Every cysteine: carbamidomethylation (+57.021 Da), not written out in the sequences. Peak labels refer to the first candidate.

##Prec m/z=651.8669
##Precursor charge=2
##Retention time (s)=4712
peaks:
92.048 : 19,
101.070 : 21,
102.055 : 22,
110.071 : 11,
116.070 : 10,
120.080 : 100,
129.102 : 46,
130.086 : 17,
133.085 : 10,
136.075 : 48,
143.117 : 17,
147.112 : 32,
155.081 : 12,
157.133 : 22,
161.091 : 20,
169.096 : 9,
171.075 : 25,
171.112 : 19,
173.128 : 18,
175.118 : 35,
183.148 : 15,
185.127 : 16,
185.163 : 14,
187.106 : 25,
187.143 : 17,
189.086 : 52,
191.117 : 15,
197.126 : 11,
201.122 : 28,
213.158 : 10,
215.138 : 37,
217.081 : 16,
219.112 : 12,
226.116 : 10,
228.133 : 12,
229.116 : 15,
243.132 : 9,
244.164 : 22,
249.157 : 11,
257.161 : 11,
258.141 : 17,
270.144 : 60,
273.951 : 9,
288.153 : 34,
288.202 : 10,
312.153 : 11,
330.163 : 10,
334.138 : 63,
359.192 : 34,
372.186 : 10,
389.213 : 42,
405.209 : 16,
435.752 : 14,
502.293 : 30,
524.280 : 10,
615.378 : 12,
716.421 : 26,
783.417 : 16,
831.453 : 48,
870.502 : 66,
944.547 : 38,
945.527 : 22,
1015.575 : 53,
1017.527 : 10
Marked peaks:
| m/z | ion |
|---|---|
| 101.07 | immonium Q |
| 129.10 | y(1)-H2O |
| 130.09 | y(1)-NH3 |
| 147.11 | y(1) |
| 161.09 | a(2) |
| 171.08 | b(2)-H2O |
| 189.09 | b(2) |
| 257.16 | y(2)-H2O |
| 258.14 | y(2)-NH3 |
| 270.14 | b(3)-H2O |
| 288.15 | b(3) |
| 312.15 | internal-IDT-H2O |
| 330.16 | internal-IDT |
| 359.19 | b(4) |
| 372.19 | y(3)-NH3 |
| 389.21 | y(3) |
| 502.29 | y(4) |
| 615.38 | y(5) |
| 716.42 | y(6) |
| 783.42 | b(8)-H2O |
| 831.45 | y(7) |
| 944.55 | y(8) |
| 1015.58 | y(9) |
Proposed peptide: STVAIDTILNQK (confidence 99%)
PTMs: none | Formula: C56H99N15O20 | Calculated mass: 1301.7191 Da | Error: +0.1 ppm | Matched intensity: 43% | Bond coverage: 9 of 11 | Measured neutral mass: 1301.719 Da

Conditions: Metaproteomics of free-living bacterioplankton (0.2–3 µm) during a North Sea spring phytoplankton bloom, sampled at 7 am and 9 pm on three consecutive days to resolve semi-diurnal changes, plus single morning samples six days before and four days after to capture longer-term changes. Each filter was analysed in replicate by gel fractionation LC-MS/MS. Seawater sequentially filtered (10, 3, 0.2 µm); 0.2 µm filter proteins extracted, TCA precipitated, SDS-PAGE separated into 20 gel slices, in-gel trypsin digestion; label-free LC-MS/MS on Q Exactive. Sample details: organism: bacterioplankton community (unclassified bacteria); material: seawater, 0.2-3 µm filter fraction (free-living bacteria); setting: coastal North Sea, 1 m depth, spring phytoplankton bloom; time: sampling day 7; time of day: 9 pm (late); fraction: gel slice 19. The enzyme used for digestion was trypsin. Peptides were fragmented with HCD and the spectra were recorded on Q Exactive.